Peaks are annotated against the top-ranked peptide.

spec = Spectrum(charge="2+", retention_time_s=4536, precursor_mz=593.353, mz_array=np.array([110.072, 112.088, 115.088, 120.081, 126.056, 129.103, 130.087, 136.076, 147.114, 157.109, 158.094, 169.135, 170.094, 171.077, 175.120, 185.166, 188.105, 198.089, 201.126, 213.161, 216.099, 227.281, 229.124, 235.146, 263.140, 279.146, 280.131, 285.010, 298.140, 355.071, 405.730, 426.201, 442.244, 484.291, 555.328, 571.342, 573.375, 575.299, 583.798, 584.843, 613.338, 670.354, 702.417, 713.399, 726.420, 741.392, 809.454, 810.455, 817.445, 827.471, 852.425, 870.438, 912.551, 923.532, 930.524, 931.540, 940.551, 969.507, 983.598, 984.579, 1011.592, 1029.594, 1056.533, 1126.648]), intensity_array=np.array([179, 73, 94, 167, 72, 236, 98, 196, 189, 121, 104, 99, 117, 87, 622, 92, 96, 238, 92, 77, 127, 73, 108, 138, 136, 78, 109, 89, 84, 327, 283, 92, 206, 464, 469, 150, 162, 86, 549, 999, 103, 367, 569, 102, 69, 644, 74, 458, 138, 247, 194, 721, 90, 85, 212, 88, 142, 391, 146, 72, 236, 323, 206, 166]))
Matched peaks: [(175.120, "y1+ +R"), (573.375, "y5+"), (702.417, "y6+ +E"), (817.445, "y7+ +D"), (930.524, "y8+ +L"), (1029.594, "y9+ +V"), (484.291, "b4+"), (613.338, "b5+ +E"), (726.420, "b6+ +L"), (827.471, "b7+ +T"), (940.551, "b8+ +L"), (1011.592, "b9+ +A"), (157.109, "y1-H2O+"), (158.094, "y1-NH3+"), (809.454, "b7-H2O+"), (923.532, "b8-NH3+"), (912.551, "a8+"), (983.598, "a9+"), (584.843, "parent-NH3++"), (112.088, "immonium R-NH3")]
Best match: RVLDELTLAR (0.99)
Chemical formula: C51H92N16O16
Stretches of unproven order: none

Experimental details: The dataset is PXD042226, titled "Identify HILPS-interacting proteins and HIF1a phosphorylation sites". The sample was obtained from Homo sapiens. Recorded for this sample: material: RNA pull-down eluate; treatment: bait: biotinylated sense HILPS RNA. The proteins were cleaved with trypsin. Instrument: Q Exactive; fragmentation: HCD.